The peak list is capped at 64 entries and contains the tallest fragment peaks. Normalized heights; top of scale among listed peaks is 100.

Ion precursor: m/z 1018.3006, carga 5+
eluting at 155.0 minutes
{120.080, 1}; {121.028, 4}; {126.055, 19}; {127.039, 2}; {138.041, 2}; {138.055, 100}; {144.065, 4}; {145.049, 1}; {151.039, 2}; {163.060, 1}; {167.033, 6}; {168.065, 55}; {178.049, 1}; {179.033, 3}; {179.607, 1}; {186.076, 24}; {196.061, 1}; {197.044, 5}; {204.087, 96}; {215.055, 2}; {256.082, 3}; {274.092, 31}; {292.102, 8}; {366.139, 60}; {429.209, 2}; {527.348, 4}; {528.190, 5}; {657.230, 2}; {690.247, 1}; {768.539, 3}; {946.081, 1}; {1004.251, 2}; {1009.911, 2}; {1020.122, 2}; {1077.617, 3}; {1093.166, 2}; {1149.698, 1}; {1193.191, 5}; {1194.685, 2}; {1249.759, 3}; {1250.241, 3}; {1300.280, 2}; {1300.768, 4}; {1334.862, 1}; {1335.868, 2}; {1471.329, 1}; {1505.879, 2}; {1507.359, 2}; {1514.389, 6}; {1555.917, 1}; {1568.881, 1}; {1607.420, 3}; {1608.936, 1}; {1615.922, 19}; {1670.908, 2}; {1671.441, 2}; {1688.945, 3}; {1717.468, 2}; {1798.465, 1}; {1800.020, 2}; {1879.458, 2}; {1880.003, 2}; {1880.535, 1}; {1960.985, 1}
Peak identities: y5+ at 527.35 | y7+ +LK at 768.54 | y12+ at 1334.86 | y17++ at 946.08 | y20++ +LFF at 1149.70 | y21++ +S at 1193.19 | y22++ +L at 1249.76 | y23++ +T at 1300.28 | b4+ at 429.21 | ox HexNAc fragment at 138.06 | ox HexNAc fragment at 144.07 | ox HexNAc-2H2O at 168.07 | ox HexNAc-H2O at 186.08 | ox HexNAc at 204.09 | ox NeuAc-H2O at 274.09 | ox NeuAc at 292.10 | ox HexHexNAc at 366.14 | ox Hex2HexNAc at 528.19 | ox HexHexNAcNeuAc at 657.23 | Y0+++ at 1009.91 | Y1+++ at 1077.62 | Y0++ at 1514.39 | Y1++ at 1615.92 | Y1+Fuc++ at 1688.95 | Y2++ at 1717.47 | Y3++ at 1798.47 | imm. F at 120.08 | y12+ isotope at 1335.87
Putative peptide: VSN(+2059.73)QTLSLFFTVLQDVPVRDLKPAIVK
Match confidence: 0.90
Other possibilities: none close
Mods: an N-glycan of composition HexNAc4Hex5Fuc1NeuAc1 on N3
Elemental formula: C219H360N40O96
Explained intensity: 82%
Bonds covered: 8 of 26
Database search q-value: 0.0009
Protein: Alpha-2-macroglobulin (A2M, P01023)
Location: 1422-1448
Precursor neutral mass: 5086.467 Da

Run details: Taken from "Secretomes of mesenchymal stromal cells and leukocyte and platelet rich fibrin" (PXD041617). The sample is from Homo sapiens. Sample details: material: L-PRF conditioned medium; extract: conditioned medium, 3 kDa ultrafiltration. Proteolysis was carried out with trypsin. MS/MS on LTQ Orbitrap Elite, fragmentation by HCD.